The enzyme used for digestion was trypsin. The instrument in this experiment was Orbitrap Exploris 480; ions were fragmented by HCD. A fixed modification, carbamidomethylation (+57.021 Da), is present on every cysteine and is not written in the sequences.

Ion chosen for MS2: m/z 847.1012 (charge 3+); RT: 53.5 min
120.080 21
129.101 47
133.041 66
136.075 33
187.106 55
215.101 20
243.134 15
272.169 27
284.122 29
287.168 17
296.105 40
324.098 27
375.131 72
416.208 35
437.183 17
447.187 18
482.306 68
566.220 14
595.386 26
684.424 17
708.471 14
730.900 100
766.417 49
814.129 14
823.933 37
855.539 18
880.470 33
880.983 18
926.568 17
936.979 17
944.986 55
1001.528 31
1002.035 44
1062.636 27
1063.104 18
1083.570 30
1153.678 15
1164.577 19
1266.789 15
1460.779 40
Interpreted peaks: 272.169 y2 +PR | 482.306 y4 +PI | 595.386 y5 +I | 708.471 y6 +L | 855.539 y7 +F | 926.568 y8 +A | 1460.779 y13 | 730.900 y13^2 | 766.417 y14^2 +A | 823.933 y15^2 +D | 880.470 y16^2 +I | 944.986 y17^2 +E | 1001.528 y18^2 +L | 215.101 b2 +DV | 375.131 b3 +C | 187.106 a2 | 243.134 int(LE) | 284.122 int(DAP) | 296.105 int(CY-CO) | 324.098 int(CY) | 437.183 int(CYL) | 566.220 int(CYLE) | 120.080 F immonium | 133.041 C(cam) immonium | 136.075 Y immonium | 1002.035 y18^2 13C
Match: DVCYLEIDAPQGHDAFLIPIPR
Match confidence: good, 90%
Modifications: only the fixed ones; Monoisotopic mass: 2538.2577 Da; Precursor mass error: +9.5 ppm; Cleavages seen: 14 of 21; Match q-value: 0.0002; Residues whose order the peaks leave open: D1-V2, P10-D14, P19-I20, P21-R22